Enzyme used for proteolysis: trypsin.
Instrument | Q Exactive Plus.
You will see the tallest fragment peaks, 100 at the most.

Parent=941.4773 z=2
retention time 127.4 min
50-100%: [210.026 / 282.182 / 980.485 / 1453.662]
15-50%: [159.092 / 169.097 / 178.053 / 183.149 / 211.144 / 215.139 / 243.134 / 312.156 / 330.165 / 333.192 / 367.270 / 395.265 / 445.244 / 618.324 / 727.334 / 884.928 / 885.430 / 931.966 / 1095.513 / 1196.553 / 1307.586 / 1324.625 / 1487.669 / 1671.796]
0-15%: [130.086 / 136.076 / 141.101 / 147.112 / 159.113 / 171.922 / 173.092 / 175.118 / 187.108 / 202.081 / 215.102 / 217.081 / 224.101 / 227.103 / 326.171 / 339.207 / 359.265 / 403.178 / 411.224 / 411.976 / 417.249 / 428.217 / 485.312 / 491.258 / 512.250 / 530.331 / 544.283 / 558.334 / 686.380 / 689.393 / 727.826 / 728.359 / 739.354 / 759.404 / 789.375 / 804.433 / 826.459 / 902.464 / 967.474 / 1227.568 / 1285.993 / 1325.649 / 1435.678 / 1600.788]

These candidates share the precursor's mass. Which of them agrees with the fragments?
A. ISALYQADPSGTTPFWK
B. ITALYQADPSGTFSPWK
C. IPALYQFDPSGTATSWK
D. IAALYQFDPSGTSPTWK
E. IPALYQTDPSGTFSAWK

E, i.e. IPALYQTDPSGTFSAWK. Compare the matched b and y ions: 3 for A, 4 for B, 13 for C, 4 for D and 17 for E.

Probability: 0.99
Assigned peaks: {"y1-NH3": 130.086, "Imm-Y": 136.076, "PA-CO internal": 141.101, "y1": 147.112, "Imm-W": 159.092, "PA internal": 169.097, "a2": 183.149, "b2": 211.144, "TD internal": 217.081, "b3": 282.182, "y2": 333.192, "a4": 367.270, "b4": 395.265, "PALY internal": 445.244, "y4": 491.258, "a5": 530.331, "b5": 558.334, "b6": 686.380, "y16^2": 884.928, "b8-NH3": 885.430, "b8": 902.464, "y9": 980.485, "y10": 1095.513, "y11": 1196.553, "b12-NH3": 1227.568, "y12-NH3": 1307.586, "y12": 1324.625, "y13": 1487.669, "y14": 1600.788, "y15": 1671.796}